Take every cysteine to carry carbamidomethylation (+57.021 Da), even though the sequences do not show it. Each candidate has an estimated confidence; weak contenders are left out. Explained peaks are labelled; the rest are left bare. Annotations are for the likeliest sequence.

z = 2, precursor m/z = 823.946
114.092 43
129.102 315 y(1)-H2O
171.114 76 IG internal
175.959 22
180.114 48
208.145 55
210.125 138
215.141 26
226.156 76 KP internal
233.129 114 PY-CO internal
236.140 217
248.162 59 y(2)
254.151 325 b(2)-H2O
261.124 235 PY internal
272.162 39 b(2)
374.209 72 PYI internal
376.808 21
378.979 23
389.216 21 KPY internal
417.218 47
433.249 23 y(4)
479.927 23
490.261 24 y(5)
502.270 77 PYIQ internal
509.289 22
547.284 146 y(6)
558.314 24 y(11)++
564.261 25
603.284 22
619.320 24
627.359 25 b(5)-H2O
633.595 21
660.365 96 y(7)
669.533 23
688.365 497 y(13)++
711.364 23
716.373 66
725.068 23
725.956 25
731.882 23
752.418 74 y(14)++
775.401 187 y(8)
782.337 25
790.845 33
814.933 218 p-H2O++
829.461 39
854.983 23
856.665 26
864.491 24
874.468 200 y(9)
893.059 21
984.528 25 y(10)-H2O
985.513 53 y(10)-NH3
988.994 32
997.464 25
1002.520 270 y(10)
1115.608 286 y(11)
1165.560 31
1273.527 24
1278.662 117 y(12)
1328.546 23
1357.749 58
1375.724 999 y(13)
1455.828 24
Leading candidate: (ac)-TKPYIQVDIGGGQTK (very strong)
Monoisotopic mass: 1645.8675 Da | Share of listed intensity explained: 77% | Protein: Endoplasmic reticulum chaperone BiP (HSPA5, P11021) | Protein's organism: Homo sapiens | Measured neutral mass: 1645.877 Da

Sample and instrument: This sample is of Homo sapiens origin. Enzyme: trypsin. Ions fragmented via HCD.